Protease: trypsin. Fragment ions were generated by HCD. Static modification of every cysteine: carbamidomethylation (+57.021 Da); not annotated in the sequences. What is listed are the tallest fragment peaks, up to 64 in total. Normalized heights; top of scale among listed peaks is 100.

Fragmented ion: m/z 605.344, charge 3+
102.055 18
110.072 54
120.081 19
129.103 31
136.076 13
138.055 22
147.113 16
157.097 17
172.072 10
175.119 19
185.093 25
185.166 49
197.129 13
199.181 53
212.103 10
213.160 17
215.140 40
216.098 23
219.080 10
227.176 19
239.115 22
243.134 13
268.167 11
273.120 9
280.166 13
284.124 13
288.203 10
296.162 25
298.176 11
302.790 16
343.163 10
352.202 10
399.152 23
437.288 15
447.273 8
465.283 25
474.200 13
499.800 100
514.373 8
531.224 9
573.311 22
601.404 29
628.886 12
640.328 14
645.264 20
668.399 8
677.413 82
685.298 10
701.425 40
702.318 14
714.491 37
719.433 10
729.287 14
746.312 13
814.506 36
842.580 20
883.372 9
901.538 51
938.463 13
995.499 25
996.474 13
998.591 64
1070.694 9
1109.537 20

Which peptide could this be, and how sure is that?
ELAM[+15.9949]PGEDLKLSLILR [0.99]

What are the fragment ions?
175.119 y(1) | 288.203 y(2) | 514.373 y(4) | 601.404 y(5) | 714.491 y(6) | 842.580 y(7) | 1070.694 y(9) | 628.886 y(11)²⁺ | 677.413 y(12)²⁺ | 243.134 b(2) | 668.399 y(12)-H2O²⁺ | 296.162 b(3)-H2O | 102.055 a(1) | 215.140 a(2) | 284.124 internal-PGE | 399.152 internal-PGED | 640.328 internal-PGEDLK
Probably co-isolated: VLPSIVNEVLK [z=2] - 147.113 y(1) | 213.160 b(2) | 701.425 y(6) | 814.506 y(7) | 901.538 y(8) | 998.591 y(9)